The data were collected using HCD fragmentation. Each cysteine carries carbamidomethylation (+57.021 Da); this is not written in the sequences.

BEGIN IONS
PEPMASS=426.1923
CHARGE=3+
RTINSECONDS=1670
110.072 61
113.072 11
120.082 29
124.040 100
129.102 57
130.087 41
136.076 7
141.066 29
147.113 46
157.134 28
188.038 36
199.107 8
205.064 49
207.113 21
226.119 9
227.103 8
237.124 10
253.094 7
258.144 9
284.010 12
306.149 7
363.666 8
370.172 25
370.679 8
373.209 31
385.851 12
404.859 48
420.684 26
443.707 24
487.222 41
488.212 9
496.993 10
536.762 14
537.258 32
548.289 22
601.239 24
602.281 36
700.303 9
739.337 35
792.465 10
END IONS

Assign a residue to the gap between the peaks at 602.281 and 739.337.
Between the peaks lies a gap of 137.056, matching histidine (H), for which the residue mass is 137.059.

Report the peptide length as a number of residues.
11 residues in total.

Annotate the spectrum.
{"147.113": "y1+ +K", "373.209": "y3+ +PE", "602.281": "y5+ +DN", "739.337": "y6+ +H", "370.172": "y6++", "443.707": "y7++ +F", "487.222": "y8++ +S", "536.762": "y9++ +V", "205.064": "b2+ +GM(+15.99)", "129.102": "y1-H2O+", "130.087": "y1-NH3+", "258.144": "y2-H2O+", "141.066": "b2-CH4SO+", "404.859": "precursor-CH4SO+++", "199.107": "internal PE-CO", "227.103": "internal PE", "253.094": "internal HD", "110.072": "Imm-H", "120.082": "Imm-F"}

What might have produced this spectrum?
1) GM(+15.99)VSFHDNPEK 99%

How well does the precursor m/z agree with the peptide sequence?
Using the theoretical m/z of 426.1924, one obtains an error of -0.2 ppm.

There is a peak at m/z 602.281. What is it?
The annotation at m/z 602.281 is y5+, which stands for the last 5 residues (DNPEK), charge 1+.